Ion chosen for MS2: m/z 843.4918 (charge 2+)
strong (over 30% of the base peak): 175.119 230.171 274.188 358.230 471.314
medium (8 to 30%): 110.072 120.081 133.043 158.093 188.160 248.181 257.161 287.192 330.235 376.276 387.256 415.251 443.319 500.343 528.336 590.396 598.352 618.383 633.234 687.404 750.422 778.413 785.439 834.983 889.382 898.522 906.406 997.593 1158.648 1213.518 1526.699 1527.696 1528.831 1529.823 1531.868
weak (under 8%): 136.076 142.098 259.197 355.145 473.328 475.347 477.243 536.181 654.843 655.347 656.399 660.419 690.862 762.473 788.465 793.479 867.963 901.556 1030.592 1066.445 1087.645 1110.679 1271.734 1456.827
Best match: [TMT6plex]-GQIQEIVLVGGSTR
ID confidence: secure
PTMs: a TMT 6/10/11-plex tag on the N-terminus
Precursor error: +0.9 ppm
Explained intensity: 33%
From protein: Heat shock-related 70 kDa protein 2 (HSPA2, P54652)
Residues: 332-345
Species: Homo sapiens
What each peak is: 158.093 -> y1-NH3; 175.119 -> y1; 230.171 -> tag ion; 259.197 -> a1; 287.192 -> b1; 387.256 -> a2; 415.251 -> b2; 477.243 -> y5; 500.343 -> a3; 528.336 -> b3; 656.399 -> b4; 785.439 -> b5; 788.465 -> y8; 834.983 -> prec-NH3^2; 898.522 -> b6; 901.556 -> y9; 997.593 -> b7; 1030.592 -> y10; 1110.679 -> b8; 1158.648 -> y11; 1271.734 -> y12

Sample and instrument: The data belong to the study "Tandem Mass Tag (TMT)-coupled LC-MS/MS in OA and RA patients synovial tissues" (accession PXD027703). Origin (species): Homo sapiens. Sample conditions: run type: fraction series; material: synovial tissue; mixed groups: rheumatoid arthritis pools and osteoarthritis pools; extract: high pH reversed-phase peptide fraction. Digest: trypsin. MS/MS on Q Exactive, fragmentation by HCD.